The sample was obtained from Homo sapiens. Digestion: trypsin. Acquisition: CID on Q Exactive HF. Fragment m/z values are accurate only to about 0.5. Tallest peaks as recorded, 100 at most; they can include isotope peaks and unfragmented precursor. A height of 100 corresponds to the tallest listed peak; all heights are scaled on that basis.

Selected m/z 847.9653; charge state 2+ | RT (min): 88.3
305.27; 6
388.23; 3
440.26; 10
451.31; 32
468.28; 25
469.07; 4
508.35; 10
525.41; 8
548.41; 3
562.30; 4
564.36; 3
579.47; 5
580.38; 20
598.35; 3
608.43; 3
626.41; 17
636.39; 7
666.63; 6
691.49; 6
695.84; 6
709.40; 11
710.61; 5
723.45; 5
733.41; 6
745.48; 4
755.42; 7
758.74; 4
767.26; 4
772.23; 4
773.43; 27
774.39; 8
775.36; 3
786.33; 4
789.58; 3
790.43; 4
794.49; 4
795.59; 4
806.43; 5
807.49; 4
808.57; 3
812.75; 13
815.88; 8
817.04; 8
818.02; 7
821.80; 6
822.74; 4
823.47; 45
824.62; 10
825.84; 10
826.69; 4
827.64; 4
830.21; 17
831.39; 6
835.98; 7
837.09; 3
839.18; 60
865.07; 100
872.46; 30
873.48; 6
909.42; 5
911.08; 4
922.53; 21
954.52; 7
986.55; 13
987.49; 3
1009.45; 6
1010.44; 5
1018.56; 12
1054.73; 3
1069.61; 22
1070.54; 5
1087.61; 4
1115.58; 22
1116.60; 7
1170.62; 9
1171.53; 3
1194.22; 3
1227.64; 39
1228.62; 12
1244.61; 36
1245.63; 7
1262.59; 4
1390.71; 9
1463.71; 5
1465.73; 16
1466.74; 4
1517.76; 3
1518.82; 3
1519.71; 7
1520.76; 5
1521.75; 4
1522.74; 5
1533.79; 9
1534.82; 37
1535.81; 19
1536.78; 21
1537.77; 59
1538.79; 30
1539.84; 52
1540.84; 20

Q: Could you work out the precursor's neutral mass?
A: It is 1693.916 Da, since (m/z − 1.00728) × 2 gives that value.

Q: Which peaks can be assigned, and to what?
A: a1 = 440.26; y1 = 451.31; b1 = 468.28; b2 = 525.41; y2-H2O = 562.30; y2 = 580.38; a3 = 598.35; b3-H2O = 608.43; b3 = 626.41; y3-H2O = 691.49; y3 = 709.40; b4-H2O = 755.42; b4 = 773.43; b4 M+1 = 774.39; y4-NH3 = 806.43; y4 = 823.47; y4 M+1 = 824.62; prec-H2O²⁺ = 839.18; b5 = 872.46; b5 M+1 = 873.48; y5 = 922.53; b6 = 986.55; b6 M+1 = 987.49; y6 = 1069.61; y6 M+1 = 1070.54; a7 = 1087.61; b7 = 1115.58; b7 M+1 = 1116.60; y7 = 1170.62; y7 M+1 = 1171.53; y8 = 1227.64; y8 M+1 = 1228.62; b8 = 1244.61; b8 M+1 = 1245.63

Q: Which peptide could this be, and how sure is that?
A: [TMTpro]-YGTFVNEEK[TMTpro] (confidence 99%)

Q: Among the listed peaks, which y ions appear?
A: y1, y2, y3, y4, y5, y6, y7 and y8.

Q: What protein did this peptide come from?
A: Nibrin (NBN, O60934), residues 74 to 82.